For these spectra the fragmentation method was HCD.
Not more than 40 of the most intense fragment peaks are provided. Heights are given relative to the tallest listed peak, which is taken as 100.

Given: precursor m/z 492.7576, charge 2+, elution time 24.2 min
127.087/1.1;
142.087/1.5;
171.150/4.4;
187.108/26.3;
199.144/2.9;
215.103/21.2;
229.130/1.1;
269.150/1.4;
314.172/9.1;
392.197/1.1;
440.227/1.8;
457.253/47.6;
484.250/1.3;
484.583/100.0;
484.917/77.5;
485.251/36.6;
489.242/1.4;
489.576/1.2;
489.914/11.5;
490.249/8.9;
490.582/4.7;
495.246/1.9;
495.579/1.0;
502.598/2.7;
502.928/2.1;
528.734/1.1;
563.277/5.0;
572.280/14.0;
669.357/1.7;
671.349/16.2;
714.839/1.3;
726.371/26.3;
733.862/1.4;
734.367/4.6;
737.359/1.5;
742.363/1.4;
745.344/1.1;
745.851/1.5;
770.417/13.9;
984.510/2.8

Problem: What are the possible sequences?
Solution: {"N(+0.98)VVVDPQGR": "99%"}

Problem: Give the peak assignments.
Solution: y4 = 457.253, y4++ = 229.130, y5 +D = 572.280, y6 +V = 671.349, y7 +V = 770.417, b2 +N(+0.98)V = 215.103, b3 +V = 314.172, y4-NH3 = 440.227, a2 = 187.108, prec-NH3++ = 484.250, prec = 984.510

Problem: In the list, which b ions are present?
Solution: b2 and b3.

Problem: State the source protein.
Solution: Receptor-type tyrosine-protein phosphatase R (PTPRR, Q15256), residues 300 to 308.